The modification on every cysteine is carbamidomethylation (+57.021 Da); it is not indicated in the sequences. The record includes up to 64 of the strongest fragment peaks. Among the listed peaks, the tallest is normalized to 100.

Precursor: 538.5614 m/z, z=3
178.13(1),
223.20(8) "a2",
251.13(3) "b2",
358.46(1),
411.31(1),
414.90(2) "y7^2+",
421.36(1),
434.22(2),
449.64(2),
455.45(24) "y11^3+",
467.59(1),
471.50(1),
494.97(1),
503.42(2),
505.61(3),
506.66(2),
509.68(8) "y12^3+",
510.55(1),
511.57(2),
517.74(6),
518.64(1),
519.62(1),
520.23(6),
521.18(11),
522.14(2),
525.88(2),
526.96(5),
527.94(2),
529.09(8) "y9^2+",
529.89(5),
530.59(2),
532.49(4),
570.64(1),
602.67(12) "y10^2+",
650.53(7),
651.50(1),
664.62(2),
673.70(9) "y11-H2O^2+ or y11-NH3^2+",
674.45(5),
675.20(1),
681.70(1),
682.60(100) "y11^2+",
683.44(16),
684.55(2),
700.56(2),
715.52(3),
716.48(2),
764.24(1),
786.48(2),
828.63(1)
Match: SYCM(ox)DILSSNHDR 99%
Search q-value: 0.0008
Observed mass: 1612.662 Da
Order not fixed by the main ion series: D5-I6, L7-R13

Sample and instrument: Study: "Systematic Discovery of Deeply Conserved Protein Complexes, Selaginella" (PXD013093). Organism of origin: Selaginella moellendorffii. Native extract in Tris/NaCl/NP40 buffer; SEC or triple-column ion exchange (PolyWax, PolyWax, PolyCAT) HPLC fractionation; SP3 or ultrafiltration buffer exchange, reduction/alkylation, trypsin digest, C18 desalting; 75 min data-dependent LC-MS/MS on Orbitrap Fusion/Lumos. Recorded for this sample: run type: fraction series; material: green tissue; extract: native protein extract, size exclusion chromatography; fraction: SEC fraction 30. Digestion was done with trypsin. Recorded on Orbitrap Fusion Lumos. Fragments were measured at unit resolution, so match them within 0.5 m/z.